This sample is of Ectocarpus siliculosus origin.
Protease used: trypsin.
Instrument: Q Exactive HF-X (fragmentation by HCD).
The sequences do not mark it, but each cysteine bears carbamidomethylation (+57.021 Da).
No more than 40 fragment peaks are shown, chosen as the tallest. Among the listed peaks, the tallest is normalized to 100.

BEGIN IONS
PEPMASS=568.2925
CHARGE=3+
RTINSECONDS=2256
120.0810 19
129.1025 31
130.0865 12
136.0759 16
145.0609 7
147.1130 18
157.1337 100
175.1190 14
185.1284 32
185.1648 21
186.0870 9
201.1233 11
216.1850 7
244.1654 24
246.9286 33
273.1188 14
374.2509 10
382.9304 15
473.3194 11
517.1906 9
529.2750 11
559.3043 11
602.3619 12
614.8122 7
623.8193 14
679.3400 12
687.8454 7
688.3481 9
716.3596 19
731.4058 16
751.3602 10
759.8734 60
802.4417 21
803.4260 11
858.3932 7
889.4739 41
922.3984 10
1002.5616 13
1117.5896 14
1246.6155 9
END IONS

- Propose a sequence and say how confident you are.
  1. ALSGQEDLSAEEVARK - 99%

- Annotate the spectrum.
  {"129.1025": "y1-H2O", "130.0865": "y1-NH3", "145.0609": "int. SG", "147.1130": "y1", "157.1337": "a2", "185.1284": "b2", "186.0870": "int. GQ", "201.1233": "int. LS", "244.1654": "a3", "273.1188": "int. SGQ", "374.2509": "y3", "473.3194": "y4", "602.3619": "y5", "614.8122": "y11-H2O(2+)", "623.8193": "y11(2+)", "679.3400": "y12-NH3(2+)", "687.8454": "y12(2+)", "688.3481": "y12(2+) M+1", "716.3596": "y13(2+)", "731.4058": "y6", "751.3602": "y14-NH3(2+)", "759.8734": "y14(2+)", "802.4417": "y7", "889.4739": "y8", "1002.5616": "y9", "1117.5896": "y10", "1246.6155": "y11"}

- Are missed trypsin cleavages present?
  Missed after R15; count 1.

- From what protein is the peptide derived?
  ATP-dependent protease peptidase subunit (Esi_0005_0263, D8LNX4), residues 167 to 182.

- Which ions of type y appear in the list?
  y1, y3, y4, y5, y6, y7, y8, y9, y10, y11, y12, y13 and y14.